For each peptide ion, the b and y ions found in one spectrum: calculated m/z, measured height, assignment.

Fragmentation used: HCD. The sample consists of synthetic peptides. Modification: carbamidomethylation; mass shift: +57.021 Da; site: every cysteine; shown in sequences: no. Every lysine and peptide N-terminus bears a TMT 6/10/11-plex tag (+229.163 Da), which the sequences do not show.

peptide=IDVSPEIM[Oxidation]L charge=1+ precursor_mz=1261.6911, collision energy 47
-----
279.137  1% [y2]
343.254  18% [b1]
458.281  100% [b2]
557.350  9% [b3]
644.382  6% [b4]
-----

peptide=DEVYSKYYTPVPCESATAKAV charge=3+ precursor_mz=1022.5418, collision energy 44
-----
345.197  66% [b1]
474.240  100% [b2]
546.381  30% [y3]
573.308  53% [b3]
590.834  41% [b6 2+]
617.418  23% [y4]
672.366  36% [b7 2+]
718.466  13% [y5]
736.371  32% [b4]
753.898  22% [b8 2+]
789.503  8% [y6]
804.422  11% [b9 2+]
823.404  18% [b5]
876.535  9% [y7]
902.482  3% [b11 2+]
1005.578  9% [y8]
1165.608  4% [y9]
1180.661  7% [b6]
1262.661  10% [y10]
1343.725  5% [b7]
1458.782  2% [y12]
1506.788  3% [b8]
-----

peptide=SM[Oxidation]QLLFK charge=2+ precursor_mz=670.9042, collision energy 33
-----
317.202  57% [b1]
376.276  100% [y1]
464.238  21% [b2]
523.344  94% [y2]
592.296  22% [b3]
636.428  86% [y3]
705.380  36% [b4]
749.512  43% [y4]
818.464  39% [b5]
877.571  22% [y5]
965.533  16% [b6]
1024.606  6% [y6]
-----

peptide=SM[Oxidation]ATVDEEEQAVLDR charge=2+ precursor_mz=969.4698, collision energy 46
-----
175.119  100% [y1]
290.146  10% [y2]
317.202  40% [b1]
403.230  8% [y3]
464.238  5% [b2]
502.298  9% [y4]
535.275  3% [b3]
573.336  12% [y5]
636.322  7% [b4]
701.394  20% [y6]
735.391  3% [b5]
830.437  12% [y7]
850.418  5% [b6]
959.479  6% [y8]
979.460  3% [b7]
1088.522  16% [y9]
1108.503  1% [b8]
1203.549  2% [y10]
1302.617  7% [y11]
1403.665  1% [y12]
1474.702  2% [y13]
-----

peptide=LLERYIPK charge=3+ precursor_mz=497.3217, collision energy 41
-----
237.168  9% [y2 2+]
343.254  21% [b1]
371.245  28% [b4 2+]
376.276  27% [y1]
452.776  6% [b5 2+]
453.292  10% [y5 2+]
456.338  21% [b2]
473.328  100% [y2]
509.318  5% [b6 2+]
517.813  2% [y6 2+]
557.845  1% [b7 2+]
574.355  5% [y7 2+]
585.381  20% [b3]
586.413  9% [y3]
741.482  2% [b4]
749.476  5% [y4]
904.545  2% [b5]
1017.629  4% [b6]
-----

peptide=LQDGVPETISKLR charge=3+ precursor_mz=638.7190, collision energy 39
-----
175.119  43% [y1]
288.203  8% [y2]
323.234  2% [y3 2+]
343.254  43% [b1]
366.750  3% [y4 2+]
423.292  3% [y5 2+]
471.313  27% [b2]
473.816  22% [y6 2+]
538.337  2% [y7 2+]
586.340  78% [b3]
586.864  65% [y8 2+]
636.398  2% [y9 2+]
643.361  100% [b4]
645.461  4% [y3]
664.909  15% [y10 2+]
722.422  2% [y11 2+]
732.493  15% [y4]
742.430  62% [b5]
786.451  6% [y12 2+]
813.977  3% [b11 2+]
839.482  2% [b6]
845.577  9% [y5]
946.625  18% [y6]
968.525  9% [b7]
1069.573  3% [b8]
1075.667  12% [y7]
1172.720  95% [y8]
1269.689  2% [b10]
1271.788  3% [y9]
1328.810  8% [y10]
1443.837  7% [y11]
-----